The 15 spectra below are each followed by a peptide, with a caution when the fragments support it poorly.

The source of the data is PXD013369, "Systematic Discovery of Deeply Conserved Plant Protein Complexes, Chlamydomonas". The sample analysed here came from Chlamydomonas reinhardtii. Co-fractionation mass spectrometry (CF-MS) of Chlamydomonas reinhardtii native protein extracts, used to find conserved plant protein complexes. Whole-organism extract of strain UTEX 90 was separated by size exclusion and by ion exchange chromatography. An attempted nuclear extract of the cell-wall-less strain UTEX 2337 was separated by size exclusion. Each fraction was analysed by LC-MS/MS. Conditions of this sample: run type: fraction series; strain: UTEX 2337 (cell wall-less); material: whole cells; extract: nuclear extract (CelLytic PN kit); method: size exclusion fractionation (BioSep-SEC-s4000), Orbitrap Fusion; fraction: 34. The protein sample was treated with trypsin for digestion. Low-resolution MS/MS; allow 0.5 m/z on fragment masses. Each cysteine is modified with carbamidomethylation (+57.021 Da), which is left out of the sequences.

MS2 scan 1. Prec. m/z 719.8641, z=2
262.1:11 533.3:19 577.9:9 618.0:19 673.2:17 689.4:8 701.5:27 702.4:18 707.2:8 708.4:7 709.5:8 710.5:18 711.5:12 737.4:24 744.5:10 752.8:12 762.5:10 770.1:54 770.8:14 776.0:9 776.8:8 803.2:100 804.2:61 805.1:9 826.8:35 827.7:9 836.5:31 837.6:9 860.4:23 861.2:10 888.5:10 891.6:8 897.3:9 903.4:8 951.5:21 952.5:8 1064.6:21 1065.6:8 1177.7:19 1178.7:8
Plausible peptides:
- GFGILDVGFRDDK (prob. 99%)
Formula: C65H99N17O20
Calculated monoisotopic mass: 1437.7252 Da
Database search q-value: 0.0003
Neutral mass: 1437.714 Da
Residues the ladder does not order: G1-F2, G3-I4, G8-F9, R10-K13
Peak assignments: y4 (533.3), y6 (737.4), y7 (836.5), y8 (951.5), y9 (1064.6), y11^2 (618.0), b9-H2O (888.5), b3 or y2 (262.1), y10 or b11 (1177.7), y7+i (837.6), y8+i (952.5), y9+i (1065.6)

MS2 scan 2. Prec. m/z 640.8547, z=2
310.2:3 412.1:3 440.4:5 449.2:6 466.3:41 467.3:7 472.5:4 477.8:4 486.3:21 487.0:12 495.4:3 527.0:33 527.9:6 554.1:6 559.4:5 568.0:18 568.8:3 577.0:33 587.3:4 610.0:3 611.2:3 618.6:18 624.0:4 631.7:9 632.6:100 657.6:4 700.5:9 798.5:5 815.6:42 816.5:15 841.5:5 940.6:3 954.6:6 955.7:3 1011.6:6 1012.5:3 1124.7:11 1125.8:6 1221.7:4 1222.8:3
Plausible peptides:
- RLAVFIDRYQ (prob. 99%)
Formula: C59H93N17O15
Calculated monoisotopic mass: 1279.7037 Da
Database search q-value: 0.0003
Neutral mass: 1279.695 Da
Residues the ladder does not order: none
Peak assignments: y2 (310.2), y3 (466.3), y6 (841.5), y7 (940.6), y8 (1011.6), y9 (1124.7), b4 (440.4), b5 (587.3), b6 (700.5), b7 (815.6), b8^2 (486.3), b9^2 (568.0), y3-NH3 (449.2), b7-NH3 (798.5), b8-NH3 (954.6), a5 (559.4), precursor-H2O^2 (631.7), y3+i (467.3), b7+i (816.5), b8-NH3+i (955.7), y8+i (1012.5), y9+i (1125.8)

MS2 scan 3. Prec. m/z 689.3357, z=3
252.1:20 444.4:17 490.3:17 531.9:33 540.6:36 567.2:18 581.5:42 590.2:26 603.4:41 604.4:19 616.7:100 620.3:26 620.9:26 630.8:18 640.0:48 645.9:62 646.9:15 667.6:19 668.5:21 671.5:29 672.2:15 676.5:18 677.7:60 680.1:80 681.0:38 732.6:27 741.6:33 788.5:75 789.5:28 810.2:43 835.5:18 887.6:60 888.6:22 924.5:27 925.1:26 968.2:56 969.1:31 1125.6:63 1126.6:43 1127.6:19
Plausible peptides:
- MSGGDHLHSGTVVGKLEGER (prob. 99%)
Formula: C85H140N28O30S
Calculated monoisotopic mass: 2065.0011 Da
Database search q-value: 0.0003
Neutral mass: 2064.985 Da
Residues the ladder does not order: G3-D5, L7-H8, S9-V12, E17-R20
Peak assignments: y4 (490.3), y5 (603.4), y7 (788.5), y8 (887.6), y8^2 (444.4), y14^2 (741.6), y15^2 (810.2), y18^2 (924.5), y19^2 (968.2), y19^3 (645.9), b8 (835.5), b12^2 (590.2), b13^2 (640.0), b14^2 (668.5), b6-H2O (567.2), b11-H2O^2 (531.9), b12-H2O^2 (581.5), b13-H2O^2 (630.8), y15^3 or b11^2 (540.6), y12^2 or y18^3 (616.7), b15^2 or y14-H2O^2 (732.6), y5+i (604.4), y7+i (789.5), y8+i (888.6)

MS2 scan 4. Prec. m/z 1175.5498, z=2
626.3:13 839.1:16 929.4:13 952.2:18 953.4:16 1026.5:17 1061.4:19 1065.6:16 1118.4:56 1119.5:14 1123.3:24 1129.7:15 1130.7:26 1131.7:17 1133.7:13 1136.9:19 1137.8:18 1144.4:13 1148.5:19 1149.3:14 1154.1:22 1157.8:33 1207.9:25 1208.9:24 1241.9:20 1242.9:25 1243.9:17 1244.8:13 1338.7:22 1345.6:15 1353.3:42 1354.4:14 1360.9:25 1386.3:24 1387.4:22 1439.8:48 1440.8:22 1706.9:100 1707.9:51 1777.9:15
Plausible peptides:
- TPLTCAPGITSWYNEVSYYK (prob. 90%)
Formula: C108H156N24O33S
Calculated monoisotopic mass: 2349.0987 Da
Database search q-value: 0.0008
Neutral mass: 2349.085 Da
Residues the ladder does not order: T1-C5, P7-I9, S11-W12, Y13-K20
Peak assignments: y8 (1065.6), y10 (1338.7), y11 (1439.8), y14 (1706.9), y15 (1777.9), b6-H2O (626.3), y11+i (1440.8), y14+i (1707.9)

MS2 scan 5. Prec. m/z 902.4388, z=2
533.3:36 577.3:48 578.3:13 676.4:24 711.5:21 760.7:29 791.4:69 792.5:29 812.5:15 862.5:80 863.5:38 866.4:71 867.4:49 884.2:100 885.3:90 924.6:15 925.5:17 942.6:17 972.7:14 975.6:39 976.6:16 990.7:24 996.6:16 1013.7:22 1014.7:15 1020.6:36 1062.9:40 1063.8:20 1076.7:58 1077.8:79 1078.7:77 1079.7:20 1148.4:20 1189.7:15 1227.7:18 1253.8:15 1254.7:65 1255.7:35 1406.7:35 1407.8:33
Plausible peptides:
- ANVIGCLTLADVCNQR (prob. 99%)
Formula: C73H126N24O25S2
Calculated monoisotopic mass: 1802.8767 Da
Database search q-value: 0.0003
Neutral mass: 1802.863 Da
Residues the ladder does not order: A1-V3, G5-C6, C13-R16
Peak assignments: y4 (577.3), y5 (676.4), y6 (791.4), y7 (862.5), y8 (975.6), y9 (1076.7), y10 (1189.7), y12 (1406.7), y13^2 (760.7), b9 (942.6), b10 (1013.7), b12 (1227.7), b7-NH3 (711.5), b8-NH3 (812.5), b9-H2O (924.6), b9-NH3 (925.5), b10-NH3 (996.6), y4+i (578.3), y6+i (792.5), y7+i (863.5), y8+i (976.6), b10+i (1014.7), y12+i (1407.8)

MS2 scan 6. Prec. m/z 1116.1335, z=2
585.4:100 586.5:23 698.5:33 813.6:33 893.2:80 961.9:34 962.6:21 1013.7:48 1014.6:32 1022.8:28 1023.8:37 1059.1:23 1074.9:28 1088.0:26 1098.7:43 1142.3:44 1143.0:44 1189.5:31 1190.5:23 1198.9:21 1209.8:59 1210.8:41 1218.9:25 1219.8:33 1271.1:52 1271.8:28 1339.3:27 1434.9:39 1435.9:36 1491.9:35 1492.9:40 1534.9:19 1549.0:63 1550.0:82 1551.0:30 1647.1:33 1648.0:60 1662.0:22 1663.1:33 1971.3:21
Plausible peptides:
- VSLGNVLGGPQPVSLDIPLISR (prob. 90%)
Formula: C100H171N27O30
Calculated monoisotopic mass: 2230.2685 Da
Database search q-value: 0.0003
Neutral mass: 2230.252 Da
Residues the ladder does not order: V1-V6, P10-Q11, P12-V13, S14-L15, P18-R22
Peak assignments: y5 (585.4), y6 (698.5), y7 (813.6), y9 (1013.7), y11 (1209.8), y13 (1434.9), y14 (1491.9), y15 (1549.0), y16 (1662.0), b13 (1218.9), b17 (1647.1), y5+i (586.5), y9+i (1014.6), y11+i (1210.8), y13+i (1435.9), y14+i (1492.9)

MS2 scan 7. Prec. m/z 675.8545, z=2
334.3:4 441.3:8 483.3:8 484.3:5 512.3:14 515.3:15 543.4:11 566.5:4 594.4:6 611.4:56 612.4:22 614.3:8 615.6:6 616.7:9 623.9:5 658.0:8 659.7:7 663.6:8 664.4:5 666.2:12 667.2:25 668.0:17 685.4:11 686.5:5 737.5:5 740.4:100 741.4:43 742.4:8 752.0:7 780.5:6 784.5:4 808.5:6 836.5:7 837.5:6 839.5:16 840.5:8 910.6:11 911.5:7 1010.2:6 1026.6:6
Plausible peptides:
- VAAAQAVPQPEGGR (prob. 90%)
Formula: C57H95N19O19
Calculated monoisotopic mass: 1349.7052 Da
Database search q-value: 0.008
Neutral mass: 1349.694 Da
Residues the ladder does not order: V1-Q5, P8-Q9, P10-R14
Peak assignments: y5 (515.3), y7 (740.4), y8 (839.5), y9 (910.6), b5 (441.3), b6 (512.3), b7 (611.4), b9 (836.5), b7-NH3 (594.4), a9 (808.5), b7+i (612.4), y7+i (741.4), y8+i (840.5), y9+i (911.5)

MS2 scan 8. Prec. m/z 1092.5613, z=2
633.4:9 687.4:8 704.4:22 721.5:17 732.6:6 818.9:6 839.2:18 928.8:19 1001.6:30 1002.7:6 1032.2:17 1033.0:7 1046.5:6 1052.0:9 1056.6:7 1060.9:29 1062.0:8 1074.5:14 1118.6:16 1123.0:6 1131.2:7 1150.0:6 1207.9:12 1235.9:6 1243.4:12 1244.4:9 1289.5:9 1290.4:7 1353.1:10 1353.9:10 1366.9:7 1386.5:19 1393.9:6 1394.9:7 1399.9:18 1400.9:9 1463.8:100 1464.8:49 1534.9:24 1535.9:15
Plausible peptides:
- GPPNANVAPPGPYM[+15.9949]IFLLSGR (prob. 60%)
- another sequence or form (prob. 40%)
Neutral mass: 2183.108 Da
Peak assignments: y12 (1366.9), y13 (1463.8), y13^2 (732.6), y14 (1534.9), b8 (721.5), b7-NH3 (633.4), b8-NH3 (704.4), y13+i (1464.8), y14+i (1535.9)

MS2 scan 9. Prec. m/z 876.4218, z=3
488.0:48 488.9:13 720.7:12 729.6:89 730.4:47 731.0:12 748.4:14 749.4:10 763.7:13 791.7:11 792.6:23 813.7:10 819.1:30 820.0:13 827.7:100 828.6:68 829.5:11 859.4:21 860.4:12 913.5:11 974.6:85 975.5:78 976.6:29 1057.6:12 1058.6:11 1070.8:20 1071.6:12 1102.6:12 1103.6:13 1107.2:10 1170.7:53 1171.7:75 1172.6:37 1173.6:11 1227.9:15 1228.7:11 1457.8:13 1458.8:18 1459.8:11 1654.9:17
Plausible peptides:
- RGEATLNAEDIPEEGAPEGQFQLR (prob. 90%)
Formula: C111H175N33O41
Calculated monoisotopic mass: 2626.2623 Da
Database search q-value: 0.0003
Neutral mass: 2626.244 Da
Residues the ladder does not order: R1-A8, E9-D10, P12-E14, P17-E18, G19-R24
Peak assignments: y6 (748.4), y8 (974.6), y8^2 (488.0), y10 (1102.6), y13 (1457.8), y13^2 (729.6), b8 (813.7), b10 (1057.6), b14^2 (763.7), b15^2 (791.7), b16^2 (827.7), y7-H2O (859.4), b11 or b22^2 (1170.7), y7-H2O+i (860.4)

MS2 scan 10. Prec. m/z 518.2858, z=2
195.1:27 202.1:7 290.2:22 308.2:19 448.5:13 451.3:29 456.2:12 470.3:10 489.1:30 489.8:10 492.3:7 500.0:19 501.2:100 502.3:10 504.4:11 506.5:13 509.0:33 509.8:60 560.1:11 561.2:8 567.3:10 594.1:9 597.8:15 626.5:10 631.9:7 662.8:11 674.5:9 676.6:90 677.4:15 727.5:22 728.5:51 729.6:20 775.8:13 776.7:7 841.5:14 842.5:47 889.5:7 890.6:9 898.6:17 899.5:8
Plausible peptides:
- HGLPVWQAK (prob. 99%)
Formula: C49H74N14O11
Calculated monoisotopic mass: 1034.5661 Da
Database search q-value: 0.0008
Neutral mass: 1034.557 Da
Residues the ladder does not order: P4-V5, W6-A8
Peak assignments: y6 (728.5), y7 (841.5), y8 (898.6), b2 (195.1), b3 (308.2), b5 (504.4), b8 (889.5), b3-H2O (290.2), precursor-H2O^2 (509.0), y6+i (729.6), y8+i (899.5)

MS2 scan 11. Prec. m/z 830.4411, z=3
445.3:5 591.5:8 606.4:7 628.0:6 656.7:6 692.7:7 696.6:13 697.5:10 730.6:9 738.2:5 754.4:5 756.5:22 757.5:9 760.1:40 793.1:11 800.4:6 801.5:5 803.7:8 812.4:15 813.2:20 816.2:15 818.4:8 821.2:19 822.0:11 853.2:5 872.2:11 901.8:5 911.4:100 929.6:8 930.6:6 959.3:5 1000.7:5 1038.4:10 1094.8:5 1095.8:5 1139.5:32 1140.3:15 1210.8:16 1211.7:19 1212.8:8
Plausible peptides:
- IVSDGTDNHLVLLDLKPAGIDGAR (prob. 90%)
Formula: C108H181N31O36
Calculated monoisotopic mass: 2488.3286 Da
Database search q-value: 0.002
Neutral mass: 2488.301 Da
Residues the ladder does not order: G5-T6, N8-L15, P17-R24
Peak assignments: y8 (756.5), y17^2 (901.8), y18^2 (959.3), y20^2 (1038.4), y20^3 (692.7), y21^2 (1095.8), y22^2 (1139.5), y22^3 (760.1), y23^3 (793.1), b15^2 (803.7), y19-H2O^2 (1000.7), a9 (911.4), y8+i (757.5)

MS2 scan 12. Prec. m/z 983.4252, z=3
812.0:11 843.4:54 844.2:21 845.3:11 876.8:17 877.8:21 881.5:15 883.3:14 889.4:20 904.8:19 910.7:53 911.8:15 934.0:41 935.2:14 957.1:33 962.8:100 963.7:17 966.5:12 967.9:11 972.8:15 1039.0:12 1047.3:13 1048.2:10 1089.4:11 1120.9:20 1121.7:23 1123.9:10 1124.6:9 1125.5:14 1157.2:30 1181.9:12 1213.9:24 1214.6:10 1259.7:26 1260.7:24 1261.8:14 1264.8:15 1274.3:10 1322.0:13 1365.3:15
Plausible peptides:
- GYSDTNAM[+15.9949]QVIMHEAMHNYGLEHAGR (prob. 50%)
- GYSDTNAMQVIM[+15.9949]HEAMHNYGLEHAGR (prob. 5%)
- another sequence or form (prob. 45%)
Neutral mass: 2947.254 Da
Peak assignments for the leading candidate: y15^2 (876.8), y18^2 (1047.3)

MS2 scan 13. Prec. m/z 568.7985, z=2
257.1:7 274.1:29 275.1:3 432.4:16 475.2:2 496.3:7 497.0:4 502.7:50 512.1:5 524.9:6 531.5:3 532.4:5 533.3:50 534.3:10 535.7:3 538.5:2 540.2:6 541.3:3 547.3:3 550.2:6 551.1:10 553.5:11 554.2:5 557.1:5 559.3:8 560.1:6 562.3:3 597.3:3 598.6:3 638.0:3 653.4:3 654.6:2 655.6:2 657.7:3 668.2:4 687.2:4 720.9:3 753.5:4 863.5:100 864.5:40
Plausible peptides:
- LCPILAMYR (prob. 98%)
Formula: C51H85N13O12S2
Calculated monoisotopic mass: 1135.5882 Da
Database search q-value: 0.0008
Neutral mass: 1135.582 Da
Residues the ladder does not order: L1-C2, P3-I4, M7-R9
Peak assignments: y4 (540.2), y5 (653.4), y7 (863.5), y7^2 (432.4), b2 (274.1), b5 (597.3), b6 (668.2), y4+i (541.3), y7+i (864.5)

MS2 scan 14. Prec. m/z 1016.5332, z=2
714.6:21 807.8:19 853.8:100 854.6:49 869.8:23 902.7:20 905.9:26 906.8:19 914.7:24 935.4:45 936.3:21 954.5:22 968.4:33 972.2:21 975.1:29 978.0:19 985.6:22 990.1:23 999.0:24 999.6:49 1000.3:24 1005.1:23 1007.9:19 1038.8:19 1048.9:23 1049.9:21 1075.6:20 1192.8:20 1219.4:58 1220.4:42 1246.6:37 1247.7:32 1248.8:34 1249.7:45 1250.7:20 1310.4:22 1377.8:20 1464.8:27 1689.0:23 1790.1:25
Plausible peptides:
- DLIGAVSGAGGTQSFVNLTPK (prob. 60%)
- another sequence or form (prob. 40%)
Neutral mass: 2031.052 Da
Peak assignments: y8 (905.9), y12 (1248.8), y19^2 (902.7), b12 (999.6), precursor-H2O^2 (1007.9)

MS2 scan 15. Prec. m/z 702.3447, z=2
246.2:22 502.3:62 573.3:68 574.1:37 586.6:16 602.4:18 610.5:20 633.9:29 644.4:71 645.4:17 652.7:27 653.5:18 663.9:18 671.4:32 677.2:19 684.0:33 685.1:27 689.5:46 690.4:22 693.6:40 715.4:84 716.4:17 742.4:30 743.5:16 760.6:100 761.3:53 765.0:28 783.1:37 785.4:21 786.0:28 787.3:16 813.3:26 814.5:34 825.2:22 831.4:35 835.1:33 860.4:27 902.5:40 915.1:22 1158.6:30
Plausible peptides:
- SIEEMVAAANAAAR (prob. 99%)
Formula: C57H98N18O21S
Calculated monoisotopic mass: 1402.6875 Da
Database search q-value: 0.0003
Neutral mass: 1402.675 Da
Residues the ladder does not order: S1-I2, E3-M5, N10-A12, A13-R14
Peak assignments: y2 (246.2), y5 (502.3), y6 (573.3), y7 (644.4), y8 (715.4), y9 (814.5), y12^2 (602.4), b6 (689.5), b8 (831.4), b9 (902.5), b12 (1158.6), b6-H2O (671.4), b7-H2O (742.4), b8-H2O (813.3), precursor-H2O^2 (693.6), y7+i (645.4), b6+i (690.4), y8+i (716.4), b7-H2O+i (743.5)